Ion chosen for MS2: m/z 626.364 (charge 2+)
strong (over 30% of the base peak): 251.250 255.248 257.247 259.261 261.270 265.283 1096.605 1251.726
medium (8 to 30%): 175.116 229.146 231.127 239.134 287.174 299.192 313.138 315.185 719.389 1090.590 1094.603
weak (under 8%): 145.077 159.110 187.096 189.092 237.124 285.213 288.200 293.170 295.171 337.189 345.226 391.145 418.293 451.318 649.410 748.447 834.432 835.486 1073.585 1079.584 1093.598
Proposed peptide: (tmtpro)-LSSGVSEIR, 0.80 / something unlisted, 0.20
Explained peaks: {"y1": 175.116, "y2": 288.200, "y5-H2O^2": 293.170, "b1": 418.293, "b5": 748.447, "y8": 834.432, "b6": 835.486}

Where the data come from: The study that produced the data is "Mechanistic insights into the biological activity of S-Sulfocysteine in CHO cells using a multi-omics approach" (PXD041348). organism=Cricetulus griseus. Recorded for this sample: run type: fraction series; strain: CHO-K1 GS; material: cells; extract: tryptic peptides, high pH reversed-phase fraction; fraction: fraction 2. Protein cleavage by trypsin. Analysis was carried out on timsTOF Pro.